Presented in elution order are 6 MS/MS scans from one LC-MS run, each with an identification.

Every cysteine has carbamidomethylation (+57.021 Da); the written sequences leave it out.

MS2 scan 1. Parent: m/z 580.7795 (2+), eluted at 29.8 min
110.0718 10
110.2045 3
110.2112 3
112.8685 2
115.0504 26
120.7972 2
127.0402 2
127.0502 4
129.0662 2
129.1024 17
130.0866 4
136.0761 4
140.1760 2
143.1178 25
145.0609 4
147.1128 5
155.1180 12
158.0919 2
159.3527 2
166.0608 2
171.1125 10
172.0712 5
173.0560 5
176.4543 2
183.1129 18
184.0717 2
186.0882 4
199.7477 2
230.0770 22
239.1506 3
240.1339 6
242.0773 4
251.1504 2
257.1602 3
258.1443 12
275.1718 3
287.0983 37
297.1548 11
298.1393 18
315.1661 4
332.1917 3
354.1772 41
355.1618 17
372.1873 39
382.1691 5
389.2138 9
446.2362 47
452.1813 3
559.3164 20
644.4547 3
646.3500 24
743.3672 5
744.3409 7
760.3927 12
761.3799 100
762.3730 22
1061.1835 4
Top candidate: GGDGIN[Deamidated]SIGGGQK [near certain, 99%]
PTMs: deamidation on N6
Calculated mass: 1159.5469 Da
Mass error: -2.1 ppm
Matched intensity: 67%
Protein match: Procollagen-lysine,2-oxoglutarate 5-dioxygenase 2 (PLOD2, O00469)
Organism: Homo sapiens
Stretches of unproven order: none
Ion assignments: b2 = 115.0504, y1-18 = 129.1024, y1-17 = 130.0866, int. GI-28 = 143.1178, int. GD-28 = 145.0609, y1 = 147.1128, int. GQ-28 = 158.0919, int. GI = 171.1125, int. GGG = 172.0712, int. GD = 173.0560, int. GQ = 186.0882, b3 = 230.0770, y2-18 = 257.1602, y2-17 = 258.1443, y2 = 275.1718, b4 = 287.0983, y3-17 = 315.1661, y3 = 332.1917, y4-17 = 372.1873, b5-18 = 382.1691, y4 = 389.2138, y5 = 446.2362, y6 = 559.3164, y7 = 646.3500, y8-18 = 743.3672, y8-17 = 744.3409, y8 = 761.3799

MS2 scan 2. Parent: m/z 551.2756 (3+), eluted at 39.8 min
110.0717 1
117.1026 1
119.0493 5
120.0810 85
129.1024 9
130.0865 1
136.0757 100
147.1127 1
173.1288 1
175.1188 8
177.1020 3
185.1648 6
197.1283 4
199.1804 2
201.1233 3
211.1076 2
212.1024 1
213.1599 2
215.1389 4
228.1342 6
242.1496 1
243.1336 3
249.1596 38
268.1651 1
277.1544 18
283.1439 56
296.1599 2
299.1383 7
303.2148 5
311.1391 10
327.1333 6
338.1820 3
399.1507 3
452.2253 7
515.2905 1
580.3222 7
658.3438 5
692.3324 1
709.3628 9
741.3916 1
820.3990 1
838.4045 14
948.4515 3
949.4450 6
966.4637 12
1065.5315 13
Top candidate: FYYIVQEEKNYR [near certain, 99%]
PTMs: none
Calculated mass: 1650.8042 Da
Mass error: +0.5 ppm
Matched intensity: 87%
Protein match: Collectin-10 (COLEC10, Q9Y6Z7)
Organism: Homo sapiens
Stretches of unproven order: F1-Y2, Y3-I4
Ion assignments: imm(F) = 120.0810, imm(Y) = 136.0757, y1 = 175.1188, int. IV-28 = 185.1648, int. IV = 213.1599, int. VQ = 228.1342, int. YI-28 = 249.1596, int. YI = 277.1544, a2 = 283.1439, int. YY-28 = 299.1383, b2 = 311.1391, int. YY = 327.1333, y2 = 338.1820, y3 = 452.2253, y4 = 580.3222, y5-17 = 692.3324, y5 = 709.3628, y6-18 = 820.3990, y6 = 838.4045, y7-18 = 948.4515, y7-17 = 949.4450, y7 = 966.4637, y8 = 1065.5315

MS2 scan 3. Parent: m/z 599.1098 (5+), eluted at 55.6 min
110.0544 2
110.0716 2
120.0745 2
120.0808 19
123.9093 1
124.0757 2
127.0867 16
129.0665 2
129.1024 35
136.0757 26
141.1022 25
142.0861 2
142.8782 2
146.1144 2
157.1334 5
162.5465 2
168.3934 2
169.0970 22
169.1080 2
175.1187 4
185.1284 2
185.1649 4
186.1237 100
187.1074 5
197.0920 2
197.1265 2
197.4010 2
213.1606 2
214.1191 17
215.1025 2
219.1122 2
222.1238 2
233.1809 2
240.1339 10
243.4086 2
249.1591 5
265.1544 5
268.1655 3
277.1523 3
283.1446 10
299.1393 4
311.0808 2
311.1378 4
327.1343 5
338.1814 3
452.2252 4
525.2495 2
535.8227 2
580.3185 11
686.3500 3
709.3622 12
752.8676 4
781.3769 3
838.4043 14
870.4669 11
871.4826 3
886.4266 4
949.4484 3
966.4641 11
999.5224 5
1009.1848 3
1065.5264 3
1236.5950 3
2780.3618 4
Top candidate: NVIAGIRETEEKFYYIVQEEKNYR [very likely, 90%]
PTMs: none
Calculated mass: 2990.5138 Da
Mass error: -0.4 ppm
Matched intensity: 58%
Protein match: Collectin-10 (COLEC10, Q9Y6Z7)
Organism: Homo sapiens
Stretches of unproven order: N1-V2, I3-F13, Y14-I16
Ion assignments: imm(F) = 120.0808, int. AG = 129.0665, imm(Y) = 136.0757, int. IA-28 = 157.1334, y1 = 175.1187, int. IA = 185.1284, int. VI-28 = 185.1649, a2 = 186.1237, b2-17 = 197.0920, int. VI = 213.1606, b2 = 214.1191, int. YI-28 = 249.1591, int. YI = 277.1523, int. FY-28 = 283.1446, int. YY-28 = 299.1393, int. FY = 311.1378, int. YY = 327.1343, y2 = 338.1814, y3 = 452.2252, y4 = 580.3185, y5 = 709.3622, y11^2+ = 752.8676, y6 = 838.4043, y7 = 966.4641, y8 = 1065.5264

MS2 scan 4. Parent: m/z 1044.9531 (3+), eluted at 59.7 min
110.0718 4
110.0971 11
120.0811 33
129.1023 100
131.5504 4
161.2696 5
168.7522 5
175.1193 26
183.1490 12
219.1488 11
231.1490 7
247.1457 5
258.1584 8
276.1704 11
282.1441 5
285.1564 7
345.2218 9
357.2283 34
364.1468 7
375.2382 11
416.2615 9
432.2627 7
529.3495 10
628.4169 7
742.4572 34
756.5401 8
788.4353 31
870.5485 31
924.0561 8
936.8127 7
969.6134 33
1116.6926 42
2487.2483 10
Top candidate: KFVGQLDISIARLKTSMKFVKNVIAGIR [very likely, 90%]
PTMs: none
Calculated mass: 3131.8369 Da
Mass error: +0.2 ppm
Matched intensity: 65%
Protein match: Collectin-10 (COLEC10, Q9Y6Z7)
Organism: Homo sapiens
Stretches of unproven order: K1-F2, Q5-D7, I8-K18, G26-I27
Ion assignments: imm(F) = 120.0811, y1 = 175.1193, int. FV-28 = 219.1488, int. FV = 247.1457, b2-18 = 258.1584, b2 = 276.1704, int. VGQ = 285.1564, y3 = 345.2218, b3-18 = 357.2283, b3 = 375.2382, y4 = 416.2615, b4 = 432.2627, y5 = 529.3495, y6 = 628.4169, y7 = 742.4572, b7 = 788.4353, y8 = 870.5485, y9 = 969.6134, y10 = 1116.6926

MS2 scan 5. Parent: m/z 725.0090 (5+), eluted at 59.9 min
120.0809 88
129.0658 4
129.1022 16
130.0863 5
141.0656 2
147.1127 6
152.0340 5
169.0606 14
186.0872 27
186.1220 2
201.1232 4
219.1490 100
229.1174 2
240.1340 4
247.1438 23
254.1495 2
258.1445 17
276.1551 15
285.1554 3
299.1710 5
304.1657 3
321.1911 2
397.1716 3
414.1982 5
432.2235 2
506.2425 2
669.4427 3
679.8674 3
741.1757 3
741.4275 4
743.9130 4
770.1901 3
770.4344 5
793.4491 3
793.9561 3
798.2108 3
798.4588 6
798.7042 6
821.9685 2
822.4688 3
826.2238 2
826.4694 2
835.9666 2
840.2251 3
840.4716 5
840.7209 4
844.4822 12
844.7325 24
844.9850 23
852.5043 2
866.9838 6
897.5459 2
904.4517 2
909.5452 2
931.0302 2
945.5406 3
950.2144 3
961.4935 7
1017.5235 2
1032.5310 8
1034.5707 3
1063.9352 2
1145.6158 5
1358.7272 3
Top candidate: FVGQLDISIARLKTSMKFVKNVIAGIRETEEK [very likely, 90%]
PTMs: none
Calculated mass: 3620.0124 Da
Mass error: -1.0 ppm
Matched intensity: 70%
Protein match: Collectin-10 (COLEC10, Q9Y6Z7)
Organism: Homo sapiens
Stretches of unproven order: F1-V2, L5-I7, S8-M16, N21-V22, G25-E28, T29-E30
Ion assignments: imm(F) = 120.0809, int. AG = 129.0658, y1-18 = 129.1022, y1-17 = 130.0863, y1 = 147.1127, int. GQ = 186.0872, int. IS = 201.1232, a2 = 219.1490, int. LD = 229.1174, b2 = 247.1438, y2-18 = 258.1445, y2 = 276.1551, int. VGQ = 285.1554, int. GQL = 299.1710, b3 = 304.1657, int. GQLD = 414.1982, b4 = 432.2235, y4 = 506.2425, y12^2+ = 679.8674, y13^2+ = 743.9130, y14^2+ = 793.4491, y14^2+ isotope = 793.9561, y15^2+ = 866.9838, y16^2+ = 931.0302, y25^3+ = 950.2144, y8 = 961.4935, y9 = 1032.5310, y28^3+ = 1063.9352, y10 = 1145.6158, y12 = 1358.7272

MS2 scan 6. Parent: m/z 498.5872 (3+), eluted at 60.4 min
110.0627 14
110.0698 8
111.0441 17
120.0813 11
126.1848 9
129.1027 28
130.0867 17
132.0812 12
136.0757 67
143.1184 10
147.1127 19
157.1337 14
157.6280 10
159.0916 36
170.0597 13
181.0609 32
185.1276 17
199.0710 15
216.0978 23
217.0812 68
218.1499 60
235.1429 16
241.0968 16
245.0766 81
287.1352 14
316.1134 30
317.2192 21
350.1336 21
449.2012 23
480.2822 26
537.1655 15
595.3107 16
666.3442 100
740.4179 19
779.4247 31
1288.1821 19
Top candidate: DEAANTLIADYVAK [near certain, 99%]
PTMs: none
Calculated mass: 1492.7409 Da
Mass error: -0.8 ppm
Matched intensity: 72%
Protein match: Collectin-10 (COLEC10, Q9Y6Z7)
Organism: Homo sapiens
Stretches of unproven order: D1-E2, A4-L7
Ion assignments: y1-18 = 129.1027, y1-17 = 130.0867, imm(Y) = 136.0757, y1 = 147.1127, int. IA-28 = 157.1337, int. IA = 185.1276, int. NT = 216.0978, a2 = 217.0812, y2 = 218.1499, b2 = 245.0766, int. ANT = 287.1352, b3 = 316.1134, y3 = 317.2192, int. ADY = 350.1336, int. ADYV = 449.2012, y4 = 480.2822, y5 = 595.3107, y6 = 666.3442, y7 = 779.4247

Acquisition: Species of origin: Homo sapiens. Digested with trypsin. The method of fragmentation was HCD.